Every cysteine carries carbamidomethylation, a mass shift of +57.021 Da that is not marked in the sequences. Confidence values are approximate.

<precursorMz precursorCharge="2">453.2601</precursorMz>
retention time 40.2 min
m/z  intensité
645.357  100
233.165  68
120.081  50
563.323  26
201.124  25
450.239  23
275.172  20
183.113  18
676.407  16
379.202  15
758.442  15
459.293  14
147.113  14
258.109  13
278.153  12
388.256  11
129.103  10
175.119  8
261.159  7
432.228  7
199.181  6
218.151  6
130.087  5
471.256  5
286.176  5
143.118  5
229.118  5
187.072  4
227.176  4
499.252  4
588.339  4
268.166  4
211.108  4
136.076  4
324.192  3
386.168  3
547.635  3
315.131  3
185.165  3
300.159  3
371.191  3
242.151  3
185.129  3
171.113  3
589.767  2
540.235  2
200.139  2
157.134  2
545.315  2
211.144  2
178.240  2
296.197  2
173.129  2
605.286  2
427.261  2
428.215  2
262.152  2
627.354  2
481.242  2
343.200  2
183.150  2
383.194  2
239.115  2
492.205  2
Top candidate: FIGEALGAK
Confidence in the match: 99%
Mods: none; Chemical formula: C42H68N10O12; Calculated mass: 904.5018 Da; Precursor mass error: +4.2 ppm; Cleavages seen: 8 of 8
Interpreted peaks: 147.113 is y1, 218.151 is y2, 275.172 is y3, 388.256 is y4, 459.293 is y5, 588.339 is y6, 645.357 is y7, 758.442 is y8, 261.159 is b2, 129.103 is y1-H2O, 130.087 is y1-NH3, 200.139 is y2-H2O, 201.124 is y2-NH3, 233.165 is a2, 143.118 is int(IG-CO), 157.134 is int(AL-CO), 171.113 is int(IG), 185.129 is int(AL), 187.072 is int(GE), 242.151 is int(ALG), 258.109 is int(GEA), 371.191 is int(IGEA), 120.081 is F immonium
Probably co-isolated: EVILATMK [z=2] - 229.118 is b2, 278.153 is y2, 379.202 is y3, 450.239 is y4, 563.323 is y5, 676.407 is y6

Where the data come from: Source organism: Moorella thermoacetica ATCC 39073. Sample details: strain: ATCC 39073. The sample was digested using trypsin. Instrument used: Orbitrap Fusion Lumos. Fragmentation used: HCD.